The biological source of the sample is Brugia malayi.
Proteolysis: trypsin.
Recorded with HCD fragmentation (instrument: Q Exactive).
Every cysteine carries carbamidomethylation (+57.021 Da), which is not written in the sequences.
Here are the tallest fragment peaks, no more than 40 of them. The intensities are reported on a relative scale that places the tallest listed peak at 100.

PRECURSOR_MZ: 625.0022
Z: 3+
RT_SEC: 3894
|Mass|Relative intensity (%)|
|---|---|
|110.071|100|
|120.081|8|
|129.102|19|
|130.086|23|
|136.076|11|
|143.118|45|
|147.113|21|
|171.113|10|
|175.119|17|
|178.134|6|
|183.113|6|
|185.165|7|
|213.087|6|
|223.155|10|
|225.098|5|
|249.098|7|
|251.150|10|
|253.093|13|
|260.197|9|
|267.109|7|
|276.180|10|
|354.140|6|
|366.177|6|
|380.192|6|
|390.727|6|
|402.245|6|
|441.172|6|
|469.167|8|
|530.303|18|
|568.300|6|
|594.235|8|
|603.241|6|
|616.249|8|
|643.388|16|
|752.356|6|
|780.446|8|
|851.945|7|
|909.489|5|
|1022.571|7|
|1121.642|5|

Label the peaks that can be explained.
[(175.119, "y1"), (402.245, "y3"), (530.303, "y4"), (643.388, "y5"), (780.446, "y6"), (390.727, "y6++"), (909.489, "y7"), (1022.571, "y8"), (1121.642, "y9"), (851.945, "y14++"), (568.300, "y14+++"), (171.113, "b2"), (752.356, "b7"), (143.118, "a2"), (223.155, "int(HL-CO)"), (225.098, "int(DH-CO)"), (249.098, "int(EH-H2O)"), (251.150, "int(HL)"), (253.093, "int(DH)"), (267.109, "int(EH)"), (354.140, "int(TDH)"), (366.177, "int(DHL)"), (380.192, "int(IEH)"), (469.167, "int(DTDH)"), (110.071, "immonium H")]

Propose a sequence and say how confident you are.
GLDTDHLVIEHIQVQR, 99%